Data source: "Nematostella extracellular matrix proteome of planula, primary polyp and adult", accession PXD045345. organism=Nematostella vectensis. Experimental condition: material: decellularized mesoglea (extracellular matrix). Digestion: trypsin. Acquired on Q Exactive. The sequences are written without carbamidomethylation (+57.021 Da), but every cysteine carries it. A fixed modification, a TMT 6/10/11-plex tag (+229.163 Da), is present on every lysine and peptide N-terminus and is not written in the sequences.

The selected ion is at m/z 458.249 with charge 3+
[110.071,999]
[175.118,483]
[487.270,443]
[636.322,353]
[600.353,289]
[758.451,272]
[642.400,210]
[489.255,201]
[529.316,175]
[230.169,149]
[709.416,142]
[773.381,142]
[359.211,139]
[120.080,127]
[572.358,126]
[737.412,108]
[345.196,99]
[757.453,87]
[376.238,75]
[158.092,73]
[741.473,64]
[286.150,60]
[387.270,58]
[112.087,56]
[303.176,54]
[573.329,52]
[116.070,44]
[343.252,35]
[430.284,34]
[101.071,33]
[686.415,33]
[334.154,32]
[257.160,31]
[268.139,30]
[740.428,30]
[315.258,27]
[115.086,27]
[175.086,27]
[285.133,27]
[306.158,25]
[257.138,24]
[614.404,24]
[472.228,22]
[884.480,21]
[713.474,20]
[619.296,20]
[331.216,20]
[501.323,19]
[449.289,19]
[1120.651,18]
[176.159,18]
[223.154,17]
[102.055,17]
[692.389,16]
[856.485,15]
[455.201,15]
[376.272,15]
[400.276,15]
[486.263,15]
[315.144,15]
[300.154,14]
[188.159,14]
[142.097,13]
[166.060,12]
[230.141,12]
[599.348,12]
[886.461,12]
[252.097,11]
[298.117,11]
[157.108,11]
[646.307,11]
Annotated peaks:
m/z 175.118: y_1
m/z 303.176: y_2
m/z 489.255: y_3
m/z 636.322: y_4
m/z 773.381: y_5
m/z 886.461: y_6
m/z 359.211: b_1
m/z 487.270: b_2
m/z 600.353: b_3
m/z 737.412: b_4
m/z 884.480: b_5
m/z 157.108: y_1-18
m/z 158.092: y_1-17
m/z 286.150: y_2-17
m/z 472.228: y_3-17
m/z 619.296: y_4-17
m/z 331.216: a_1
m/z 572.358: a_3
m/z 709.416: a_4
m/z 856.485: a_5
m/z 257.138: int. HF-28
m/z 285.133: int. HF
m/z 306.158: int. FW-28
m/z 315.144: int. WQ
m/z 334.154: int. FW
m/z 101.071: immonium Q
m/z 102.055: immonium E
m/z 110.071: immonium H
m/z 112.087: immonium R-17
m/z 120.080: immonium F
m/z 230.169: cleaved tag
Suggested sequence: EQLHFWQR, probability 99%
Mods: only the fixed ones | Molecular formula: C61[13C]4H94N17[15N]O15 | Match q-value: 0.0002 | From protein: Bromodomain and PHD finger-containing protein (NEMVEDRAFT_v1g167144, A7S6Q6) | Position in protein: 558-565